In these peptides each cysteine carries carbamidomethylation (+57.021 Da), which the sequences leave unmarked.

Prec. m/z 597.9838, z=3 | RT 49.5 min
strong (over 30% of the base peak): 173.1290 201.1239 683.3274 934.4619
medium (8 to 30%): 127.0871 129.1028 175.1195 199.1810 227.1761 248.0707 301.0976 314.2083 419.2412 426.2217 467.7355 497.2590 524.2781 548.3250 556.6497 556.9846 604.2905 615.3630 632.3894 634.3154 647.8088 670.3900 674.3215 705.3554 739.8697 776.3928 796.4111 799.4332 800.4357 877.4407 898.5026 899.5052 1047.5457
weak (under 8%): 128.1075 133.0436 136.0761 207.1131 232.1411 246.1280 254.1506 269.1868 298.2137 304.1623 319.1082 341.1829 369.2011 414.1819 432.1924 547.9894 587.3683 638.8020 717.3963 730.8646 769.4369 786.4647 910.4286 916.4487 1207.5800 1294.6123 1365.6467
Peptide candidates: {"TVLLASCIGTAAHAGHGR": "firm"}
PTMs: only the fixed ones | Formula: C75H126N26O23S | Monoisotopic mass: 1790.9210 Da | Share of listed intensity explained: 70% | Bonds covered: 16 of 17 | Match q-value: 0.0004 | Protein: Acetyl-CoA decarbonylase/synthase complex subunit alpha (cdhA, A0A2L1C7U5) | Residues: 103-120 | Species: Methanococcus maripaludis | Precursor neutral mass: 1790.930 Da | Residues whose order the peaks leave open: T1-V2
Peak labels: Imm-C(cam) at 133.0436, a2 at 173.1290, y1 at 175.1195, internal-LL-CO at 199.1810, b2 at 201.1239, internal-LL at 227.1761, y2 at 232.1411, internal-SC at 248.0707, internal-LLA at 298.2137, internal-ASC-H2O at 301.0976, b3 at 314.2083, internal-ASC at 319.1082, y3 at 369.2011, y4 at 426.2217, internal-LASC at 432.1924, y10++ at 467.7355, y5 at 497.2590, y11++ at 524.2781, y12++ at 604.2905, y6 at 634.3154, y13-H2O++ at 638.8020, y13++ at 647.8088, y14-H2O++ at 674.3215, y14++ at 683.3274, y7 at 705.3554, y15-H2O++ at 730.8646, y15++ at 739.8697, y8 at 776.3928, y16++ at 796.4111, y9 at 877.4407, y10-H2O at 916.4487, y10 at 934.4619, y11 at 1047.5457, y12 at 1207.5800, y13 at 1294.6123, y14 at 1365.6467

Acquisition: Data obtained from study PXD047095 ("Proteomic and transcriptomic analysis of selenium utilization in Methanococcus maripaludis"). In terms of species, the sample is from Methanococcus maripaludis. Experimental condition: strain: JJ (DSM 2067); genome: CP026606; material: cells; medium: McSe medium. The proteins were cleaved with trypsin. Fragmentation was carried out by HCD, with Q Exactive as the instrument.